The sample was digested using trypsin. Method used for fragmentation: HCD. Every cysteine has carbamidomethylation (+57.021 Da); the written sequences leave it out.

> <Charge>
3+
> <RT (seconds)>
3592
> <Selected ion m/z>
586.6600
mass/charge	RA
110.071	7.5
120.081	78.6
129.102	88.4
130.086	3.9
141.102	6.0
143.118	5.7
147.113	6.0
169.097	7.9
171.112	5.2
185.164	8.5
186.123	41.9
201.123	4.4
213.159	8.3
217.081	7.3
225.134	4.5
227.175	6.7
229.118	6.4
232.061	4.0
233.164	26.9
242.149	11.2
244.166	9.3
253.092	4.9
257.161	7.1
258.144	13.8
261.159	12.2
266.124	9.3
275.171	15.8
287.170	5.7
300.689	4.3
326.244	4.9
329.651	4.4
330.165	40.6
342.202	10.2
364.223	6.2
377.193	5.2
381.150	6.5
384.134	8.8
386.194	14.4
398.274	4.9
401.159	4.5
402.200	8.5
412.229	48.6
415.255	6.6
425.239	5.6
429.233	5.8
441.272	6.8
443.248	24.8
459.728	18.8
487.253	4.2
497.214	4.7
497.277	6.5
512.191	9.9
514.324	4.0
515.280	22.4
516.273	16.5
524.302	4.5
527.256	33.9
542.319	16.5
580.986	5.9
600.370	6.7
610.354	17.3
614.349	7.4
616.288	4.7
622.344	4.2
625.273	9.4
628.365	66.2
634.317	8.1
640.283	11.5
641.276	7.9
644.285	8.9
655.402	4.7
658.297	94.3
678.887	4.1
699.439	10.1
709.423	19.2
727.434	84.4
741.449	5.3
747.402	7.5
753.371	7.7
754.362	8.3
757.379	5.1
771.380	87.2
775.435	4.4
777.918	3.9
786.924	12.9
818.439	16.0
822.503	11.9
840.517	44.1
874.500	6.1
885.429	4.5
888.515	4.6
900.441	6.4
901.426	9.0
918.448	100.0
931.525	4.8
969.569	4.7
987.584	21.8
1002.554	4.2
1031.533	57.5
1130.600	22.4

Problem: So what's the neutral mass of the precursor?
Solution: 1756.958 Da = 3 × (m/z − 1.00728).

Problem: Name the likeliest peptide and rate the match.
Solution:
1) GKTDLLVLFLMDHQK, very high

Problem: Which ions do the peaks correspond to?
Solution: 110.071 = Imm-H, 120.081 = Imm-F, 129.102 = y1-H2O, 130.086 = y1-NH3, 147.113 = y1, 169.097 = b2-NH3, 185.164 = int(LV-CO), 186.123 = b2, 201.123 = int(DL-CO), 213.159 = int(LV), 217.081 = int(TD), 227.175 = int(LL), 229.118 = int(DL), 233.164 = int(LF-CO), 253.092 = int(DH), 257.161 = y2-H2O, 258.144 = b5^2, 261.159 = int(LF), 266.124 = int(HQ), 275.171 = y2, 287.170 = b3, 326.244 = int(LLV), 329.651 = y5^2, 330.165 = int(TDL), 342.202 = int(DLL), 364.223 = b7^2, 377.193 = y6-H2O^2, 381.150 = int(DHQ), 384.134 = int(MDH), 386.194 = y6^2, 402.200 = b4, 412.229 = y3, 441.272 = int(DLLV), 443.248 = int(TDLL), 459.728 = y7^2, 497.214 = int(LMDH), 512.191 = int(MDHQ), 515.280 = b5, 516.273 = y8^2, 527.256 = y4, 542.319 = b10-NH3^2, 580.986 = precursor-NH3^3, 600.370 = a6, 610.354 = b6-H2O, 622.344 = y10^2, 628.365 = b6, 640.283 = y5-H2O, 641.276 = y5-NH3, 658.297 = y5, 678.887 = y11^2, 699.439 = a7, 709.423 = b7-H2O, 727.434 = b7, 753.371 = y6-H2O, 771.380 = y6, 777.918 = y13-H2O^2, 786.924 = y13^2, 822.503 = b8-H2O, 840.517 = b8, 900.441 = y7-H2O, 901.426 = y7-NH3, 918.448 = y7, 969.569 = b9-H2O, 987.584 = b9, 1031.533 = y8, 1130.600 = y9

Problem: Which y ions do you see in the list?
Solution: y1, y2, y3, y4, y5, y6, y7, y8, y9, y10, y11 and y13.

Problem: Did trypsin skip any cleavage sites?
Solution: 1 in total, after K2.